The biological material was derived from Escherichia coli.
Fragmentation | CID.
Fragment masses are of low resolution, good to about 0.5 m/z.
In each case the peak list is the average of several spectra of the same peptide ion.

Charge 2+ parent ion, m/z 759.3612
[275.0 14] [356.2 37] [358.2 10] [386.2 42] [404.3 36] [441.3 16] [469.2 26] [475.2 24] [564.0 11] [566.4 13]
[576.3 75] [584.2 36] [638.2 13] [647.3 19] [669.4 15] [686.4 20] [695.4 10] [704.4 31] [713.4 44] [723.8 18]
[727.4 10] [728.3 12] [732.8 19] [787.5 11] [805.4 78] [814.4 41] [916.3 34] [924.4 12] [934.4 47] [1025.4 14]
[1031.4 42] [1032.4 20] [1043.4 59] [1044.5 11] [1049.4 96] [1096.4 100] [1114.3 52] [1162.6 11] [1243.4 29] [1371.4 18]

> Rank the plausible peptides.
Q[Gln->pyro-Glu]LMLDETQTAEQK, probability 0.99

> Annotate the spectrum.
275.0 (y2); 356.2 (b3); 404.3 (y3); 441.3 (a4); 469.2 (b4); 475.2 (y4); 566.4 (b5-H2O); 576.3 (y5); 584.2 (b5); 647.3 (y11^2+); 686.4 (y6-H2O); 704.4 (y6); 713.4 (b6); 805.4 (y7); 814.4 (b7); 924.4 (b8-H2O); 934.4 (y8); 1025.4 (b9-H2O); 1043.4 (b9); 1044.5 (b9 13C); 1049.4 (y9); 1096.4 (b10-H2O); 1114.3 (b10); 1162.6 (y10); 1243.4 (b11); 1371.4 (b12)

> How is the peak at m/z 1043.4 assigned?
You are looking at b9 at m/z 1043.4, which corresponds to the first 9 residues (QLMLDETQT), charge 1+.

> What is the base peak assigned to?
m/z 1096.4, ion b10-H2O, the first 10 residues (QLMLDETQTA), charge 1+ after loss of water.

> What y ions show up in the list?
y2, y3, y4, y5, y6, y7, y8, y9, y10 and y11.